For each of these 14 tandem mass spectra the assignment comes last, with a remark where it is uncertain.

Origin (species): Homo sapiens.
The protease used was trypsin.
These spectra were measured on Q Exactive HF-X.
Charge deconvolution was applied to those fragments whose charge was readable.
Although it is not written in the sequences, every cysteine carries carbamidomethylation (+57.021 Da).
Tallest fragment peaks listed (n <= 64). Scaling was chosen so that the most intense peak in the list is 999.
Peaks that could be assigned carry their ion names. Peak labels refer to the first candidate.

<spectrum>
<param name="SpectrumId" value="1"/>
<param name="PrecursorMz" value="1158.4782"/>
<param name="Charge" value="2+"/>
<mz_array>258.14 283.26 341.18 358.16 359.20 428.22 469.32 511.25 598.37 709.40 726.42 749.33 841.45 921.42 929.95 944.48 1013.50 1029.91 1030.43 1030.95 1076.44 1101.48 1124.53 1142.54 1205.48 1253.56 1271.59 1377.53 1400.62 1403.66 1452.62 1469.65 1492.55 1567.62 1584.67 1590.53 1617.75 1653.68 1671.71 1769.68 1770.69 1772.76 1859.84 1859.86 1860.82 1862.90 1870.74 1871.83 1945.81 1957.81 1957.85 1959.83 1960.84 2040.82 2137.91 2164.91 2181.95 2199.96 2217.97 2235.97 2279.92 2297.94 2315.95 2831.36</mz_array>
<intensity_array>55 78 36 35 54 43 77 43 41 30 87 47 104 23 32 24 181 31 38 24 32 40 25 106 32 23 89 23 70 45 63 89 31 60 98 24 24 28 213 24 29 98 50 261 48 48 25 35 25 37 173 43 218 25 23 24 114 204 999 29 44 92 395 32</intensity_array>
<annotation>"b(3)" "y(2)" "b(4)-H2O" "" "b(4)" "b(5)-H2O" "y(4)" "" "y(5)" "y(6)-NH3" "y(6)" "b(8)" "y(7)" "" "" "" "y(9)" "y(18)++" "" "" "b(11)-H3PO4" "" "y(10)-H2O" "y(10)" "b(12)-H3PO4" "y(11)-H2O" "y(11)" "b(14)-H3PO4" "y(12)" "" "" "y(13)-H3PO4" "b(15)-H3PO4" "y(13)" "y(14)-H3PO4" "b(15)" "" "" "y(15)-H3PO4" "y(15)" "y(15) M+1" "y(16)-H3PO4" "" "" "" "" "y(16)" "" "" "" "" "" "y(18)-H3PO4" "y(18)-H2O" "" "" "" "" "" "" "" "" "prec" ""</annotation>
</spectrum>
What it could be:
  TGVTSTSDS[Phospho]EEEGDDQEGEK[Label:2H(4)]K[Label:2H(4)], probability 99%
PTMs: phosphorylation on S9, a SILAC label on K20 and a SILAC label on K21
Elemental formula: C86H131[2H]8N24O48P
Precursor mass error: +0.2 ppm
Matched intensity: 49%
Neutral mass: 2314.942 Da

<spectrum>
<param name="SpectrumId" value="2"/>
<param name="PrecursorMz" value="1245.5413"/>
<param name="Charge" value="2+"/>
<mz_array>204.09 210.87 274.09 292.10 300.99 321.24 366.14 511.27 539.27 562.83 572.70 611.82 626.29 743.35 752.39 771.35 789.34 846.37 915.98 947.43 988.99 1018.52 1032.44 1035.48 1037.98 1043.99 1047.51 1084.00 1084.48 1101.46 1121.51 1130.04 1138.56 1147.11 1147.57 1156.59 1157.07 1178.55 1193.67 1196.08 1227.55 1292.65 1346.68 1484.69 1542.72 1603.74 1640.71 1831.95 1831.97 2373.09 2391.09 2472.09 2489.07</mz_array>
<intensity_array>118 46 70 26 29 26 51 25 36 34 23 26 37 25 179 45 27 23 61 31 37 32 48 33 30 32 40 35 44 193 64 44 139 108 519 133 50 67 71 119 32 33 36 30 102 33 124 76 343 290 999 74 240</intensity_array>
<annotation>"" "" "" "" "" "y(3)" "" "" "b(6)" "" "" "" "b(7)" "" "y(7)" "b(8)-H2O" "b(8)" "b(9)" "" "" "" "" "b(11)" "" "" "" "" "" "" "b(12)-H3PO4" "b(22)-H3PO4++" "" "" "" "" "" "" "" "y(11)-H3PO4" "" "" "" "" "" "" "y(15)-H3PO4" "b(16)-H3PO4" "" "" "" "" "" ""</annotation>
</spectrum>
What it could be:
  LSGGSHSYGGES[Phospho]PR[Label:13C(6)]LS[Phospho]PCSSIGK[Label:2H(4)], probability 90%
PTMs: phosphorylation on S12, a heavy SILAC label on R14, phosphorylation on S16 and a SILAC label on K23
Elemental formula: C90[13C]6H152[2H]4N30O41P2S
Precursor mass error: -0.5 ppm
Matched intensity: 17%
Neutral mass: 2489.068 Da

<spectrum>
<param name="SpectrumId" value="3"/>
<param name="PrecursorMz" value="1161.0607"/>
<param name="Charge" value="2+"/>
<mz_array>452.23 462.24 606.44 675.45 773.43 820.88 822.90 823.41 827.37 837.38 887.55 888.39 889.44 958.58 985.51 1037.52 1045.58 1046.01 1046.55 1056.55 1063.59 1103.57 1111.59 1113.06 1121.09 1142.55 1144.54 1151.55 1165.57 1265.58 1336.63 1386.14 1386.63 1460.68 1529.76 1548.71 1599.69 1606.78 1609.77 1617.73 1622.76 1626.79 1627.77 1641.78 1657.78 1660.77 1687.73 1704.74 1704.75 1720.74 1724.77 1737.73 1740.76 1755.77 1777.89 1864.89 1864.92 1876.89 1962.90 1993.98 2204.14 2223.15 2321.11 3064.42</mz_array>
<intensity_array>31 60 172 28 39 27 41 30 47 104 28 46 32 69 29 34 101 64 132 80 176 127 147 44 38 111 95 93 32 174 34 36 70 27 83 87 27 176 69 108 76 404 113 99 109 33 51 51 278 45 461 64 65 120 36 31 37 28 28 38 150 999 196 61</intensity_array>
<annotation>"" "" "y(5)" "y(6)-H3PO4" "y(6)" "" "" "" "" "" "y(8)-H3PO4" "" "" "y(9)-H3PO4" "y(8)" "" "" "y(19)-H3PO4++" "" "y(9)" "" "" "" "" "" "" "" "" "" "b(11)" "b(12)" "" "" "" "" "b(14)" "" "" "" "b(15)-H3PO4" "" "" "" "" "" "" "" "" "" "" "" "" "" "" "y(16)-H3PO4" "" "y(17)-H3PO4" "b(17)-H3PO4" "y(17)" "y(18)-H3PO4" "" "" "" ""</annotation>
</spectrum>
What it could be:
  K[Label:2H(4)]PESPYGNLCDAPDS[Phospho]PR[Label:13C(6)]PVK[Label:2H(4)], probability 90%
PTMs: a SILAC label on K1, phosphorylation on S15, a heavy SILAC label on R17 and a SILAC label on K20
Elemental formula: C90[13C]6H144[2H]8N27O35PS
Precursor mass error: -1.6 ppm
Matched intensity: 17%
Neutral mass: 2320.107 Da

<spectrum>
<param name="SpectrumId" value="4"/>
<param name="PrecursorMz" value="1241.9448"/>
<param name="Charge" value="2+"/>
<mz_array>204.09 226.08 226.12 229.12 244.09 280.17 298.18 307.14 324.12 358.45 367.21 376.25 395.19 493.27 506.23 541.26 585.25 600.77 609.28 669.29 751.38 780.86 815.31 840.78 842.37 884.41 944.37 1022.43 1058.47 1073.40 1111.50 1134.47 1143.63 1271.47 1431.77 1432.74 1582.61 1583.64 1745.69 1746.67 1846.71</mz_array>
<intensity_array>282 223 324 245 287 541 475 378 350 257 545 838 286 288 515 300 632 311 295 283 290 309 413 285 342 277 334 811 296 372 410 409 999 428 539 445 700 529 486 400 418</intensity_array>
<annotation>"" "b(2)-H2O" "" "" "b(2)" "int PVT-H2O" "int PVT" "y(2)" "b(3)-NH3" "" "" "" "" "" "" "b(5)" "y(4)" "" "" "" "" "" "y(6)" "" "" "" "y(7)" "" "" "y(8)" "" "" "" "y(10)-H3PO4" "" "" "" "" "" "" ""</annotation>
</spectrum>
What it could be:
  QDPVTYIS[Phospho]ET[Phospho]DEEDDFMCK via the M+1 peak, probability 40%
  QDPVTY[Phospho]ISET[Phospho]DEEDDFMCK via the M+1 peak, probability 25%
  QDPVTY[Phospho]IS[Phospho]ETDEEDDFMCK via the M+1 peak, probability 15%
Neutral mass: 2481.875 Da (M+1 peak)

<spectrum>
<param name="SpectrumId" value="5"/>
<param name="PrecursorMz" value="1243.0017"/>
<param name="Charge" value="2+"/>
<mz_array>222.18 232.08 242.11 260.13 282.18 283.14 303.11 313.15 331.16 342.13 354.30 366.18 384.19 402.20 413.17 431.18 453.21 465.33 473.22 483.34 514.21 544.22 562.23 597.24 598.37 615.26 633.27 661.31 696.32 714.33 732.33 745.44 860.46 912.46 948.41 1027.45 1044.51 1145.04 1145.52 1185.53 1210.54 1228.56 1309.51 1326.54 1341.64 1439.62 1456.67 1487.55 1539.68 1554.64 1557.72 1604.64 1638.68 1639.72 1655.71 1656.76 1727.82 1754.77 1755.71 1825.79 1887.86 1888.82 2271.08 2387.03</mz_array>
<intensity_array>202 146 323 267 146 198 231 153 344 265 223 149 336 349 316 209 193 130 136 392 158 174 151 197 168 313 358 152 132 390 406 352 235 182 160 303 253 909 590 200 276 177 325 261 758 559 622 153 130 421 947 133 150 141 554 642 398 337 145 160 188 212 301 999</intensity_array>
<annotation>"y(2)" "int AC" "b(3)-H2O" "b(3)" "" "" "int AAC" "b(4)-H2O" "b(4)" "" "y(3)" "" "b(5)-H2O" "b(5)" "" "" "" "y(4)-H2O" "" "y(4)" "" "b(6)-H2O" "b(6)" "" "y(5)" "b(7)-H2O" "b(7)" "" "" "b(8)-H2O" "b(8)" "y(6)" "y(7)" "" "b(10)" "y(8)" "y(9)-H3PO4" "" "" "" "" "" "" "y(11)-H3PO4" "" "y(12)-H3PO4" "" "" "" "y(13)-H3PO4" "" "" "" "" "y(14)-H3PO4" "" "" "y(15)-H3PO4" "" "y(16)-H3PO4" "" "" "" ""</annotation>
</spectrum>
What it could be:
  TSAAACAVTDLS[Phospho]DDS[Phospho]DFDEK[Label:2H(4)]AK[Label:2H(4)], probability 99%
PTMs: phosphorylation on S12, phosphorylation on S15, a SILAC label on K20 and a SILAC label on K22
Elemental formula: C94H143[2H]8N25O47P2S
Precursor mass error: -0.2 ppm
Matched intensity: 44%
Neutral mass: 2483.989 Da

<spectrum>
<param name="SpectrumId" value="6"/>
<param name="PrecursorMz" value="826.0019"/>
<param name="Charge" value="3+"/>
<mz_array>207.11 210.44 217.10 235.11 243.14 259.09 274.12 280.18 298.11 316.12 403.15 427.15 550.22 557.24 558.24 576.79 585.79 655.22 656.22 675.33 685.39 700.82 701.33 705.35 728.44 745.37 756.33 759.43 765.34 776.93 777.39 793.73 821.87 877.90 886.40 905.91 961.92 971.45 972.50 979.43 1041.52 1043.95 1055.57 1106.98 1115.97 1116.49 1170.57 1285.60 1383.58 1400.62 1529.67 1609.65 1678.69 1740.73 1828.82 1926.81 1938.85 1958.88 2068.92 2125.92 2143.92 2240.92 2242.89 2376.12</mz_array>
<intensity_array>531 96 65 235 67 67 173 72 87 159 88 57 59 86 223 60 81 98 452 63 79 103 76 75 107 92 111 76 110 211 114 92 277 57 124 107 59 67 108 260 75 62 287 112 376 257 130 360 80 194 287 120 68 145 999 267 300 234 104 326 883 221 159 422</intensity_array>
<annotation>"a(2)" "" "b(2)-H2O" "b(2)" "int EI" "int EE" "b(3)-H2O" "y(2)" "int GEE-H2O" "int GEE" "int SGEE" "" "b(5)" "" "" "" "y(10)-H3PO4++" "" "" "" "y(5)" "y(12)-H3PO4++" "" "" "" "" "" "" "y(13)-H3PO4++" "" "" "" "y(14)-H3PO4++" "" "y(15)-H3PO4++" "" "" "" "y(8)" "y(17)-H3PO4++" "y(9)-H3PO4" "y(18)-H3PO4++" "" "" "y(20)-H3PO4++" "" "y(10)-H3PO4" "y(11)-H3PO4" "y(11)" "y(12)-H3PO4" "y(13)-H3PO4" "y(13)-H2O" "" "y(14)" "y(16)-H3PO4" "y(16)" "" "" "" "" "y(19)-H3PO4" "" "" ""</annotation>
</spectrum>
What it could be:
  FSGEEGEIEDDES[Phospho]GTENR[Label:13C(6)]EEK[Label:2H(4)], probability 95%
  FSGEEGEIEDDESGT[Phospho]ENR[Label:13C(6)]EEK[Label:2H(4)], probability 5%
PTMs: phosphorylation on S13, a heavy SILAC label on R18 and a SILAC label on K21
Elemental formula: C89[13C]6H141[2H]4N26O49P
Precursor mass error: -0.2 ppm
Matched intensity: 58%
Neutral mass: 2474.984 Da

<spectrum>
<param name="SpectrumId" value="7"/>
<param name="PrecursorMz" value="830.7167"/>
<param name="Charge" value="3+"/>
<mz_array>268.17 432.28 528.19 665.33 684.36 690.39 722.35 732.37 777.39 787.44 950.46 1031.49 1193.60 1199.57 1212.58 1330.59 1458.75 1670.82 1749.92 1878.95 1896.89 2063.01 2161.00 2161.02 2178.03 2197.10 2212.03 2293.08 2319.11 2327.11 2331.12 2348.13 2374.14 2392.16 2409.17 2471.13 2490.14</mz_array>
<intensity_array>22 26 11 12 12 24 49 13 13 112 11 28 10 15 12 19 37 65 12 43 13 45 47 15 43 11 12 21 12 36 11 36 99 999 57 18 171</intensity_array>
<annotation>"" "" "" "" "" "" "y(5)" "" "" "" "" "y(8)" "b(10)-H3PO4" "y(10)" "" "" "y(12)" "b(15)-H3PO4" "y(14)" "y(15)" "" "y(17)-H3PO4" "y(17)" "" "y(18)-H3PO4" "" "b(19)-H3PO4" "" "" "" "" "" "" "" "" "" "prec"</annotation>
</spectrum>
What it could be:
  TLDS[Phospho]DEER[Label:13C(6)]PR[Label:13C(6)]PAPPDWSHMR[Label:13C(6)], probability 65%
  T[Phospho]LDSDEER[Label:13C(6)]PR[Label:13C(6)]PAPPDWSHMR[Label:13C(6)], probability 25%
Neutral mass: 2489.128 Da

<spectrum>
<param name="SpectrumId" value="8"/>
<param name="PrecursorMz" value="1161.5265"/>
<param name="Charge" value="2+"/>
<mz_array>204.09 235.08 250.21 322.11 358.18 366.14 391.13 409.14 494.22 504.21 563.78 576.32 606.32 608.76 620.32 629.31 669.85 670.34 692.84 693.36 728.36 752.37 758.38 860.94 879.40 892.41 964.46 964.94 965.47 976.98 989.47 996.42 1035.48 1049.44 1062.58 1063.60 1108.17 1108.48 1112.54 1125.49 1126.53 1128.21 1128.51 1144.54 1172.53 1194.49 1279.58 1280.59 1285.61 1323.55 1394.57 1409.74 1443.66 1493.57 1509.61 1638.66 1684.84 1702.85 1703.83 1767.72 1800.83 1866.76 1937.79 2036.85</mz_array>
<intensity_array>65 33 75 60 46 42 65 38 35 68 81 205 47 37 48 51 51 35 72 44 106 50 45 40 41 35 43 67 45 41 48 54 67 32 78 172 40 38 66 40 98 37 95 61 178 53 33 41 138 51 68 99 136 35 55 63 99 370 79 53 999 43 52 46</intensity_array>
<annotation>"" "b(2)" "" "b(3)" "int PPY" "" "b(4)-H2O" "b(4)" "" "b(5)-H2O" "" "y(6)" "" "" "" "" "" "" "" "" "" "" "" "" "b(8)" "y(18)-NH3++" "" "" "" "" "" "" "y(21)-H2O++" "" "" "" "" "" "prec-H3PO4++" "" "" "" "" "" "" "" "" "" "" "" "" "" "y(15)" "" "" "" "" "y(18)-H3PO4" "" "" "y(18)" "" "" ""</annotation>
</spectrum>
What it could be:
  SM[Oxidation]SSIPPYPASSLASSS[Phospho]PPGSGR[Label:13C(6)], probability 45%
  SM[Oxidation]SSIPPYPASSLAS[Phospho]SSPPGSGR[Label:13C(6)], probability 15%
  SM[Oxidation]SSIPPYPASSLASS[Phospho]SPPGSGR[Label:13C(6)], probability 10%
Neutral mass: 2321.038 Da

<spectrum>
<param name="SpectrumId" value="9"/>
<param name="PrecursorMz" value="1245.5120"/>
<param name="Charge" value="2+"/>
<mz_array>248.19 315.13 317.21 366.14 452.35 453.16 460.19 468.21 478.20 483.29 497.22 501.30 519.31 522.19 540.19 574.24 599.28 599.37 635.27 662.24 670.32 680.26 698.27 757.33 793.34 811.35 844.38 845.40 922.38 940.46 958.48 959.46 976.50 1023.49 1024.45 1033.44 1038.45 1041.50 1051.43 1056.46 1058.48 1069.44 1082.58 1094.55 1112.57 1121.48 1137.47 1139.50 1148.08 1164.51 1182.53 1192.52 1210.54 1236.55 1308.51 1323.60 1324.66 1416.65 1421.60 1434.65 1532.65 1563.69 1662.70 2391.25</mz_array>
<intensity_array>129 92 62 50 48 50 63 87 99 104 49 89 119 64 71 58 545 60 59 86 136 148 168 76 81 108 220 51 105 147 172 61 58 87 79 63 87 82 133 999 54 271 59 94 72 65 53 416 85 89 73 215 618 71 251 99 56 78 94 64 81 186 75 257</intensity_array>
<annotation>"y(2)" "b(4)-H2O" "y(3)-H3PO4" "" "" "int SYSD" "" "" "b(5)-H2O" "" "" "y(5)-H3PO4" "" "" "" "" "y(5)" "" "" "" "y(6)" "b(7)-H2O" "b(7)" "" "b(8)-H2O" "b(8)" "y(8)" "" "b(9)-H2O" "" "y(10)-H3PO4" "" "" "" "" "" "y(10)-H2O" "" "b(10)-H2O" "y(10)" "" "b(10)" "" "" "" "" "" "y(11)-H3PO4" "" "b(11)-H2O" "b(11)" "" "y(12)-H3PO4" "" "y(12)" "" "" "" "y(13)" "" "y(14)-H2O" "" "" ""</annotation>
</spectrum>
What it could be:
  SASSYSDIEEIAT[Phospho]PDSSAPSS[Phospho]PK[Label:2H(4)], probability 95%
PTMs: phosphorylation on T13, phosphorylation on S21 and a SILAC label on K23
Elemental formula: C97H150[2H]4N24O48P2
Precursor mass error: +0.8 ppm
Matched intensity: 62%
Neutral mass: 2489.009 Da

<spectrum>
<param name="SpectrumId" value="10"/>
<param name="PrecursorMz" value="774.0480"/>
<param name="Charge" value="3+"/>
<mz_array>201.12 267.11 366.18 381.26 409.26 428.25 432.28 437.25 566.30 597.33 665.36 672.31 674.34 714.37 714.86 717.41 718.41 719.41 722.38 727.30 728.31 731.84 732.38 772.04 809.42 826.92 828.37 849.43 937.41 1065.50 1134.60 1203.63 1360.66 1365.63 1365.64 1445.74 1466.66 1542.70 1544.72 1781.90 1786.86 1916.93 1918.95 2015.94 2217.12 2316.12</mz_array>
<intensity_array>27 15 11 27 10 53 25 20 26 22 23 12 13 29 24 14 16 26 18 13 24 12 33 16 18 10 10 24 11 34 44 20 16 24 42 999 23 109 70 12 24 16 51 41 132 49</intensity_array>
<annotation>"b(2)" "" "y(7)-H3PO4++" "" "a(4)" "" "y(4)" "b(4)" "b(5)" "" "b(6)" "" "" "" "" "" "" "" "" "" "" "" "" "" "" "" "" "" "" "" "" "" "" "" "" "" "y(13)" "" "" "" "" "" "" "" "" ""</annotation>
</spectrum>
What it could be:
  SLVHEVGK[Label:2H(4)]PPQDVTDDS[Phospho]PPSK[Label:2H(4)], probability 80%
  SLVHEVGK[Label:2H(4)]PPQDVT[Phospho]DDSPPSK[Label:2H(4)], probability 5%
Neutral mass: 2319.122 Da

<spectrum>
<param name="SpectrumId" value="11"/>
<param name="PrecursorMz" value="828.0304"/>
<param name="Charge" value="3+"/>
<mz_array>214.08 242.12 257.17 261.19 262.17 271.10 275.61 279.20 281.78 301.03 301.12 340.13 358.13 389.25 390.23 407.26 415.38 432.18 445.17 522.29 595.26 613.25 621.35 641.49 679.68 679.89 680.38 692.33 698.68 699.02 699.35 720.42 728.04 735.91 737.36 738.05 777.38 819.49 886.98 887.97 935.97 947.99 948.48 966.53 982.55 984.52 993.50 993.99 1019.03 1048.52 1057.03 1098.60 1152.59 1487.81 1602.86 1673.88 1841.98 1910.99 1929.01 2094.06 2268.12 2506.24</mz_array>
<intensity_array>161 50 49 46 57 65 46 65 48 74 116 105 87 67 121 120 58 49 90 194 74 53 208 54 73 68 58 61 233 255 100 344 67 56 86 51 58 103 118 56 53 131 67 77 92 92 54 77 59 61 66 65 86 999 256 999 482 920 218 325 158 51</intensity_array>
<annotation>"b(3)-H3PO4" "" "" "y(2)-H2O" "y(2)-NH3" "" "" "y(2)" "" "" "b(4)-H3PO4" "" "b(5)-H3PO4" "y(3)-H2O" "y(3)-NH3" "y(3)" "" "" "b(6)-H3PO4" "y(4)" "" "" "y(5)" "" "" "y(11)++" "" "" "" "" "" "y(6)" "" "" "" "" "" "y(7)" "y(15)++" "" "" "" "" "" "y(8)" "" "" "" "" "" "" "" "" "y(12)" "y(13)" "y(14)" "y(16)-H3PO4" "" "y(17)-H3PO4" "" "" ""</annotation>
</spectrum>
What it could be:
  SS[Phospho]GSGSS[Phospho]VADER[Label:13C(6)]VDYVVVDQQK[Label:2H(4)], probability 25%
  SS[Phospho]GSGS[Phospho]SVADER[Label:13C(6)]VDYVVVDQQK[Label:2H(4)], probability 20%
  S[Phospho]SGSGSS[Phospho]VADER[Label:13C(6)]VDYVVVDQQK[Label:2H(4)], probability 15%
  SSGS[Phospho]GSS[Phospho]VADER[Label:13C(6)]VDYVVVDQQK[Label:2H(4)], probability 10%
Neutral mass: 2481.069 Da

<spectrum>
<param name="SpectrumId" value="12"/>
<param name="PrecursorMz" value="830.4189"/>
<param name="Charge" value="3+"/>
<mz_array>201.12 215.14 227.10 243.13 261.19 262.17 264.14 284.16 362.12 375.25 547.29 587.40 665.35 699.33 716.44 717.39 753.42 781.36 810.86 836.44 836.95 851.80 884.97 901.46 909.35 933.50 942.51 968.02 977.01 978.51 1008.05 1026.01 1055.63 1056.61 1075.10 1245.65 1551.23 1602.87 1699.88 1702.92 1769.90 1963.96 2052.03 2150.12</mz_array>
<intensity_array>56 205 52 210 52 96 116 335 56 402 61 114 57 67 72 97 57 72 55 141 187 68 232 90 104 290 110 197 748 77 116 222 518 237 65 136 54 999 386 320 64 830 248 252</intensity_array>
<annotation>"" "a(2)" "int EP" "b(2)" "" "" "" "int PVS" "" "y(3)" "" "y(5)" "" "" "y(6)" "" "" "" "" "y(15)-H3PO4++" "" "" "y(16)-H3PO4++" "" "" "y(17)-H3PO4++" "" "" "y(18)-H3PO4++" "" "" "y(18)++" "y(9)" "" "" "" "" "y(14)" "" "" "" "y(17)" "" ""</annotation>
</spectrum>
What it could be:
  LEPVSPPS[Phospho]PPHTDPELELVPPR[Label:13C(6)], probability 85%
PTMs: phosphorylation on S8 and a heavy SILAC label on R22
Elemental formula: C103[13C]6H172N27O37P
Precursor mass error: +0.1 ppm
Matched intensity: 60%
Neutral mass: 2488.235 Da

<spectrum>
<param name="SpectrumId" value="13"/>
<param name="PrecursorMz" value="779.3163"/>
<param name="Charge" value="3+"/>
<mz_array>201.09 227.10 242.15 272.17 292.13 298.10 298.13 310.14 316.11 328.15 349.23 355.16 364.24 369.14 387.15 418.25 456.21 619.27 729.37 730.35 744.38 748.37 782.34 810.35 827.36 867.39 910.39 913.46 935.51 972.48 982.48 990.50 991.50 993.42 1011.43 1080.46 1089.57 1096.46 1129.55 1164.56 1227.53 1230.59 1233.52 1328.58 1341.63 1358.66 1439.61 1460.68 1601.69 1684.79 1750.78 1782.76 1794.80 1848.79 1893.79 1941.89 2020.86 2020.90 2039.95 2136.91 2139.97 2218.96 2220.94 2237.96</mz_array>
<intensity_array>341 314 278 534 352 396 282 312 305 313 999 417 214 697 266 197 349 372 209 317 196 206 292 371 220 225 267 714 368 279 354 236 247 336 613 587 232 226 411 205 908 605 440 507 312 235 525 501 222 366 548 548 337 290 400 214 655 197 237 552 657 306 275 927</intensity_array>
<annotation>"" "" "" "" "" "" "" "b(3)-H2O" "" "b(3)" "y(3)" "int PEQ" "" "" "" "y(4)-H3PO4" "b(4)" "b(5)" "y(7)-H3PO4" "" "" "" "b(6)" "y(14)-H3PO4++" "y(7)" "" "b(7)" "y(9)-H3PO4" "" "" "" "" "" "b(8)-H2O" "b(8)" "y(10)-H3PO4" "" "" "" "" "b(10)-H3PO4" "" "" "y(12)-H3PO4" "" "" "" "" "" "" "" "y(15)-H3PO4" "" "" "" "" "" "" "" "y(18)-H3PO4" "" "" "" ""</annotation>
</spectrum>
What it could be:
  TPEQYYQTFS[Phospho]PSSSHS[Phospho]PAR[Label:13C(6)], probability 95%
PTMs: phosphorylation on S10, phosphorylation on S16 and a heavy SILAC label on R19
Elemental formula: C89[13C]6H138N26O39P2
Precursor mass error: -0.9 ppm
Matched intensity: 37%
Neutral mass: 2334.927 Da

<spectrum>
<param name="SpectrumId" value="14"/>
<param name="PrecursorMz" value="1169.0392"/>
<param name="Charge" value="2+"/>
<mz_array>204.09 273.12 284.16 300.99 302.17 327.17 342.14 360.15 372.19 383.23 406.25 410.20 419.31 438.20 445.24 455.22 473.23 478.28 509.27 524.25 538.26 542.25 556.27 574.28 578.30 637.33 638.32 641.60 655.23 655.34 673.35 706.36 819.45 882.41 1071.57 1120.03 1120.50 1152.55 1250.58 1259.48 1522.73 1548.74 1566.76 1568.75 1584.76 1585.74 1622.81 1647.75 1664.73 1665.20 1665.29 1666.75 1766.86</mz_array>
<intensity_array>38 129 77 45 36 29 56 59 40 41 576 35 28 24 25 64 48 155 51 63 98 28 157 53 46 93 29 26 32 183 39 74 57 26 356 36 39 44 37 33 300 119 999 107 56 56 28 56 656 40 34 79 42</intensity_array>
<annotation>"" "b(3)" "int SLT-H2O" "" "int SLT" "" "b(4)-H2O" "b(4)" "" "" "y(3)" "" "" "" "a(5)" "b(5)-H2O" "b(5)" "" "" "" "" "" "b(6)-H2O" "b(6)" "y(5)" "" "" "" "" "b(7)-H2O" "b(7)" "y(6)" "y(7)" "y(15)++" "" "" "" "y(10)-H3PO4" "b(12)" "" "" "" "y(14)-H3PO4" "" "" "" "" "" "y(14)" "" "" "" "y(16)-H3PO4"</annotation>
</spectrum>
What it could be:
  SGQSLTVPESTYTS[Phospho]IQGDPQR[Label:13C(6)], probability 70%
  SGQSLTVPESTYT[Phospho]SIQGDPQR[Label:13C(6)], probability 20%
  SGQSLTVPEST[Phospho]YTSIQGDPQR[Label:13C(6)], probability 5%
Neutral mass: 2336.064 Da